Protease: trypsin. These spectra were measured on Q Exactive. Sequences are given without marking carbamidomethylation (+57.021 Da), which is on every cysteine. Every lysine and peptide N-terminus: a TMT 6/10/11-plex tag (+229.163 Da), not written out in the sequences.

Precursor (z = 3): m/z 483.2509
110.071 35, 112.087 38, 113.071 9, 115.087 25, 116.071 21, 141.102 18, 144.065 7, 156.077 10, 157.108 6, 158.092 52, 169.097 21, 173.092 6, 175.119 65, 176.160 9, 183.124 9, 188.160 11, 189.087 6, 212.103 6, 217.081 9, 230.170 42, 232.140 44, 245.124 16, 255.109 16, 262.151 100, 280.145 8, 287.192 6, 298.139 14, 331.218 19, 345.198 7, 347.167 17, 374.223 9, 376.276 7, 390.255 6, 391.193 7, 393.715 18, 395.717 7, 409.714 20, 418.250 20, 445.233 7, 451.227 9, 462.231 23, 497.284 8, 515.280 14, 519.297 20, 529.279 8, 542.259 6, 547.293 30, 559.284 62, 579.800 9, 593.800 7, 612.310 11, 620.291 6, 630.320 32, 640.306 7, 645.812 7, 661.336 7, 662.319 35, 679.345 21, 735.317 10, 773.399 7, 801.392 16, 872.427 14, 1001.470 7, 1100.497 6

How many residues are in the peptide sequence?
11 amino acid residues.

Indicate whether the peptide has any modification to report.
No, none to report.

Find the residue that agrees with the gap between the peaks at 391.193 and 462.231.
The peaks are 71.038 apart, matching alanine (A) with residue mass 71.037.

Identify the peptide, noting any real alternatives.
TSEDRAPAESR (0.99)

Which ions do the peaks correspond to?
262.15  y(2)
175.12  y(1)
559.28  y(5)
158.09  y(1)-NH3
230.17  cleaved tag
112.09  R-NH3 immonium
662.32  b(4)
630.32  y(6)
547.29  b(3)
462.23  y(4)
169.10  AP internal
418.25  b(2)
519.30  a(3)
409.71  b(5)^2
331.22  b(1)
141.10  AP-CO internal
393.72  y(7)^2
801.39  b(5)-NH3
245.12  y(2)-NH3
298.14  PAE internal
872.43  b(6)-NH3
612.31  y(6)-H2O
451.23  y(8)^2
217.08  SE internal
280.15  y(5)^2
529.28  b(8)^2
445.23  b(6)^2
391.19  y(3)
593.80  b(9)^2
189.09  SE-CO internal
390.26  a(2)
157.11  y(1)-H2O
542.26  y(5)-NH3
1100.50  y(10)-NH3